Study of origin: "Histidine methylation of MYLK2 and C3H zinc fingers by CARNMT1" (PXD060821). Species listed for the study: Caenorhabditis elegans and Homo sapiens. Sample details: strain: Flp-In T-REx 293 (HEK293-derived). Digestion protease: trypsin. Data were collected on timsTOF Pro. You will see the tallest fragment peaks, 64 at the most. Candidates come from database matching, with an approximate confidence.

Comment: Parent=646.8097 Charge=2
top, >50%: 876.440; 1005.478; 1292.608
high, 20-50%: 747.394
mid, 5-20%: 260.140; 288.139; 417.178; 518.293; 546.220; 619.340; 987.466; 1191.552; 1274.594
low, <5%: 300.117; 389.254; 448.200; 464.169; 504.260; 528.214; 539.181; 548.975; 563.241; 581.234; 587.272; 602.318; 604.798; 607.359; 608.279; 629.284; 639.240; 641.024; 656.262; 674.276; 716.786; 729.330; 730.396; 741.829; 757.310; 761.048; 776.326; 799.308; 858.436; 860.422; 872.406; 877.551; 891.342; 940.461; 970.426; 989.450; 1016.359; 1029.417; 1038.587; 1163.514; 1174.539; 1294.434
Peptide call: TWEEQTETLR
Confidence in the match: 99%
Modified residues: none
Formula: C55H85N15O21
Calculated monoisotopic mass: 1291.6044 Da
Precursor mass error: +0.3 ppm
Share of listed intensity explained: 83%
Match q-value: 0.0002
Protein: UL16-binding protein 1 (ULBP1, Q9BZM6)
Protein's organism: Homo sapiens
Order not shown by the fragments: T8-R10
Ion assignments:
mz,ion
260.14,a2
288.14,b2
389.25,y3
417.18,b3
518.29,y4
528.21,b4-H2O
546.22,b4
587.27,y9-H2O(2+)
602.32,y5-NH3
619.34,y5
656.26,b5-H2O
674.28,b5
747.39,y6
757.31,b6-H2O
858.44,y7-H2O
876.44,y7
987.47,y8-H2O
1005.48,y8
1174.54,y9-NH3
1191.55,y9
1292.61,precursor